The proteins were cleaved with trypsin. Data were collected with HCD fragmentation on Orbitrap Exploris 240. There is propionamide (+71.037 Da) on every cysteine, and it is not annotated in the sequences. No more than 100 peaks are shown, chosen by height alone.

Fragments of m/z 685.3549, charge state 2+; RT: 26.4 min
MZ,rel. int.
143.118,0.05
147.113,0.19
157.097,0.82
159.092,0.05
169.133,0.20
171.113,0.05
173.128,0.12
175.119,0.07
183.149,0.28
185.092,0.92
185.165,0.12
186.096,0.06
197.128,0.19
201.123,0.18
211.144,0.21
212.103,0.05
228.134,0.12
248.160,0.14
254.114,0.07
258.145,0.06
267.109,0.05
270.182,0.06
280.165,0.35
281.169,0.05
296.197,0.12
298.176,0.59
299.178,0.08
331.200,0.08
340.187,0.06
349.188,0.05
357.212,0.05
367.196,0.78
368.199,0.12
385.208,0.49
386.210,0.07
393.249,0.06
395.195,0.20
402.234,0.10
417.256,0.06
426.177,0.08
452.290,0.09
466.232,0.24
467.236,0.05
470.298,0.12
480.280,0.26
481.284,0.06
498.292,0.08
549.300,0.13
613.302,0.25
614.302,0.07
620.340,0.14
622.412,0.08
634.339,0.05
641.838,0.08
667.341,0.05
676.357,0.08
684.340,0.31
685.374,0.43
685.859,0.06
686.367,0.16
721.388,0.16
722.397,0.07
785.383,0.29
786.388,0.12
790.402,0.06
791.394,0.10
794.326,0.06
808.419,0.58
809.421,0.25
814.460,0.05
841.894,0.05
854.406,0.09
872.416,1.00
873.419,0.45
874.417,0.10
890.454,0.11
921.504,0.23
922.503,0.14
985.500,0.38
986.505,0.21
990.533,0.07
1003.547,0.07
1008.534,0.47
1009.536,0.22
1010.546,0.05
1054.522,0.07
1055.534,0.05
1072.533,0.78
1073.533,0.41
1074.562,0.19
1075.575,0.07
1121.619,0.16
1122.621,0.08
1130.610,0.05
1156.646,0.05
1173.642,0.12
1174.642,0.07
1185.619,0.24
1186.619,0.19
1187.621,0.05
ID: SPLSISTAFAM(+15.99)TK
Confidence in the match: very high
Competing matches: none found
Modified residues: oxidation on M11
Formula: C60H100N14O20S
Calculated mass: 1368.6959 Da
Explained intensity: 79%
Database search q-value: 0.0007
Matched peaks: 147.11 y1; 157.10 a2; 173.13 internal-LS-CO; 183.15 internal-PL-CO; 185.09 b2; 186.10 b2 M+1; 201.12 internal-LS; 211.14 internal-PL; 248.16 y2; 270.18 a3; 280.17 b3-H2O; 281.17 b3-H2O M+1; 298.18 b3; 299.18 b3 M+1; 331.20 y3-CH4SO; 357.21 a4; 367.20 b4-H2O; 368.20 b4-H2O M+1; 385.21 b4; 386.21 b4 M+1; 395.20 y3; 402.23 y4-CH4SO; 466.23 y4; 467.24 y4 M+1; 470.30 a5; 480.28 b5-H2O; 481.28 b5-H2O M+1; 498.29 b5; 549.30 y5-CH4SO; 613.30 y5; 614.30 y5 M+1; 620.34 y6-CH4SO; 641.84 y12^2; 721.39 y7-CH4SO; 722.40 y7-CH4SO M+1; 785.38 y7; 786.39 y7 M+1; 808.42 y8-CH4SO; 809.42 y8-CH4SO M+1; 854.41 y8-H2O; 872.42 y8; 873.42 y8 M+1; 874.42 y8 M+2; 921.50 y9-CH4SO; 922.50 y9-CH4SO M+1; 985.50 y9; 986.51 y9 M+1; 1008.53 y10-CH4SO; 1009.54 y10-CH4SO M+1; 1010.55 y10-CH4SO M+2; 1054.52 y10-H2O; 1055.53 y10-H2O M+1; 1072.53 y10; 1073.53 y10 M+1; 1121.62 y11-CH4SO; 1122.62 y11-CH4SO M+1; 1185.62 y11; 1186.62 y11 M+1; 1187.62 y11 M+2